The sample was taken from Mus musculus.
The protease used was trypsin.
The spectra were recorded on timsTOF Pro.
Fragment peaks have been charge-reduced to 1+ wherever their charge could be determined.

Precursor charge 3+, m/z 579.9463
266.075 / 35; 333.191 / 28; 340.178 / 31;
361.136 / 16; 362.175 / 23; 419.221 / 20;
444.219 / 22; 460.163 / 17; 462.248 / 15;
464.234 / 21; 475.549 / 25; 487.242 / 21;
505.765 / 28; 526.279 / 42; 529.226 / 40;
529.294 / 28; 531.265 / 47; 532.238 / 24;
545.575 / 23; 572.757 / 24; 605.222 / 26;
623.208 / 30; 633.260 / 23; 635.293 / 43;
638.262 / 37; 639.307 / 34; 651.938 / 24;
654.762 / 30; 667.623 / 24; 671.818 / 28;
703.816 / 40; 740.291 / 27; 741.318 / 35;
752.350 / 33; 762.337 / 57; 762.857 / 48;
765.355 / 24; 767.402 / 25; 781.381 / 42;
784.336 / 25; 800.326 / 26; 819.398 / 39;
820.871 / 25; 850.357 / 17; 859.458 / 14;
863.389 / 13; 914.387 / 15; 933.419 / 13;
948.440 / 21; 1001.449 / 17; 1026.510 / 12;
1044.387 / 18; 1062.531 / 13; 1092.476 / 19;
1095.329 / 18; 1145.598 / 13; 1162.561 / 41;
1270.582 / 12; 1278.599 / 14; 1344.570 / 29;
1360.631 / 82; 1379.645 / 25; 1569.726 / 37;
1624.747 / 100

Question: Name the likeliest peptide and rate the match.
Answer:
1) LTVM[Oxidation]TDLEDKNEWK (confidence 99%)

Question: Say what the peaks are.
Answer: 333.19 (y2+); 444.22 (y3-H2O+); 475.55 (y11+++); 531.27 (y8++); 639.31 (y10++); 703.82 (y11-H2O++); 819.40 (y6+); 948.44 (y7+); 1162.56 (b10+); 1360.63 (y11-CH4SO+); 1624.75 (y13+)